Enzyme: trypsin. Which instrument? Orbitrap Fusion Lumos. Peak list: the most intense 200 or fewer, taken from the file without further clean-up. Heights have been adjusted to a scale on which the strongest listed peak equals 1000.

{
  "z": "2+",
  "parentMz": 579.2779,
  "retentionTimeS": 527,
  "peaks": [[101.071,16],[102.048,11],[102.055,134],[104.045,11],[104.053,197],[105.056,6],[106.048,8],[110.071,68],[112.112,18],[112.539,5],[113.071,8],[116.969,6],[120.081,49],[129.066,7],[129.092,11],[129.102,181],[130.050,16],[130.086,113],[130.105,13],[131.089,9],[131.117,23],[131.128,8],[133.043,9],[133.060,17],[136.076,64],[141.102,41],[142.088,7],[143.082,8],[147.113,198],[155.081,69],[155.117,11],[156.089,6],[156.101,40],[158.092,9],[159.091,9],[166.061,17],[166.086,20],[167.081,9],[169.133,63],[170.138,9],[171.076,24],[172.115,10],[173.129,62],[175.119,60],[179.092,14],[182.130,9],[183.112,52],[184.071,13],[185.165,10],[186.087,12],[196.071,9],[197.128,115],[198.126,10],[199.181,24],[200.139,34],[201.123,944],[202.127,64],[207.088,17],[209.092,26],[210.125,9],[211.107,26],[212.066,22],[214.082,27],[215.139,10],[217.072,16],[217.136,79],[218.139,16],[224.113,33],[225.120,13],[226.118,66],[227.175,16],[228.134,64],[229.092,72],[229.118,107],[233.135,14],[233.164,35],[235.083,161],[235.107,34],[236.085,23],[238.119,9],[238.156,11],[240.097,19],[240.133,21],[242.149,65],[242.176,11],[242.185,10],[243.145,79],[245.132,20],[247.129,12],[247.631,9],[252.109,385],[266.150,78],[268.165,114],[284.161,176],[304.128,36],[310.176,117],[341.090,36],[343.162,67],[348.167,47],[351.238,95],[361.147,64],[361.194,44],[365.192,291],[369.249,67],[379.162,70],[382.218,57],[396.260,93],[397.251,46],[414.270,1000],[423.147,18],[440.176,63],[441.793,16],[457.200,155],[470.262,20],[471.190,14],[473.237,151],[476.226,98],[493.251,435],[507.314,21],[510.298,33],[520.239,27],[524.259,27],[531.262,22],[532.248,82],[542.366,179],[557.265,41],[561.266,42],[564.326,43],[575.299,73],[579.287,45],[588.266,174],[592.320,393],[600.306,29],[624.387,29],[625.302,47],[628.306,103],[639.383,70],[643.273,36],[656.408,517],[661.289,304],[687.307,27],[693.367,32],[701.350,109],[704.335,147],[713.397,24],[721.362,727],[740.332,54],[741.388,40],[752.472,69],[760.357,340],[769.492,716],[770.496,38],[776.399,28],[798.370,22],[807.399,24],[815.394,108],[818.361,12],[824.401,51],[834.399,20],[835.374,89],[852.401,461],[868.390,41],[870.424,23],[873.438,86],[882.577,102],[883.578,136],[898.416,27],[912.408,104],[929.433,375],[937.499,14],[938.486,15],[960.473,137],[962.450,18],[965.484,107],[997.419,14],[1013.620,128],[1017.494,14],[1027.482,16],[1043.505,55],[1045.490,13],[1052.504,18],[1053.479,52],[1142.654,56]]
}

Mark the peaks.
147.113 y1 +K; 310.176 y2 +Y; 473.237 y3 +Y; 588.266 y4 +D; 701.350 y5 +I; 815.394 y6 +N; 929.433 y7 +N; 229.118 b2 +DI; 343.162 b3 +N; 457.200 b4 +N; 129.102 y1-H2O; 130.086 y1-NH3; 798.370 y6-NH3; 912.408 y7-NH3; 211.107 b2-H2O; 440.176 b4-NH3; 201.123 a2; 136.076 immonium Y; 130.105 y1-H2O iso1; 131.089 y1-NH3 iso1; 202.127 a2 iso1

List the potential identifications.
DINNIDYYK - 99%

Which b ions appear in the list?
b2, b3 and b4.

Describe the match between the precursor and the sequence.
+1.0 ppm, based on a calculated m/z of 579.2773.

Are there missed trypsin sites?
No.